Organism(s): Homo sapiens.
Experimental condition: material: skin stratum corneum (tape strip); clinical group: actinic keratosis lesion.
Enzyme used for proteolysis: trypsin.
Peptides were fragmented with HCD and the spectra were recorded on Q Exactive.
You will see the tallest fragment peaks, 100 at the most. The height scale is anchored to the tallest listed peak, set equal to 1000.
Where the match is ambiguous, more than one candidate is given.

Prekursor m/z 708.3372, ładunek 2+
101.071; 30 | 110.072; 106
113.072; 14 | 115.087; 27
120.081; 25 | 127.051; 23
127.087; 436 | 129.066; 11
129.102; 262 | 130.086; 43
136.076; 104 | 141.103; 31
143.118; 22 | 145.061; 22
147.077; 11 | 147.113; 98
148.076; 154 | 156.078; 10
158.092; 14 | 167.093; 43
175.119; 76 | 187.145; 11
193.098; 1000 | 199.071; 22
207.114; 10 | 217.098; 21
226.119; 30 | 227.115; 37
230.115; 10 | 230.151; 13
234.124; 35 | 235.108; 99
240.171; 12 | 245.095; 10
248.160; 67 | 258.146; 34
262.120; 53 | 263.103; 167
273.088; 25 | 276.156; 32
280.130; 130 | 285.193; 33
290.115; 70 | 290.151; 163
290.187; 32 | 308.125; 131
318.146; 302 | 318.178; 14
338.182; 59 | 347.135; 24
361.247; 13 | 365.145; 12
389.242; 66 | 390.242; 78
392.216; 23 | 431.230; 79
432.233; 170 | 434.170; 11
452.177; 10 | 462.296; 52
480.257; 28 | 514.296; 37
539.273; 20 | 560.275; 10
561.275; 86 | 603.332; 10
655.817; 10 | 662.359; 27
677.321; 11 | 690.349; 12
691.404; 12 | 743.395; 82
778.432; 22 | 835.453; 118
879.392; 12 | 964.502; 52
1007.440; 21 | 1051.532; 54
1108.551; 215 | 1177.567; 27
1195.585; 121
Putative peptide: (cam)-YSGSEGSTQTLTK
Estimated probability: 80%
Neutral mass: 1414.660 Da
Peaks accounted for: 147.113 is y1, 248.160 is y2, 361.247 is y3, 462.296 is y4, 691.404 is y6, 778.432 is y7, 835.453 is y8, 964.502 is y9, 1051.532 is y10, 1108.551 is y11, 1195.585 is y12, 308.125 is b2, 365.145 is b3, 452.177 is b4, 129.102 is y1-H2O, 130.086 is y1-NH3, 230.151 is y2-H2O, 1177.567 is y12-H2O, 290.115 is b2-H2O, 347.135 is b3-H2O, 434.170 is b4-H2O, 193.098 is a1, 280.130 is a2, 127.051 is internal-SG-H2O, 145.061 is internal-SG, 230.115 is internal-TQ, 101.071 is Imm-Q, 136.076 is Imm-Y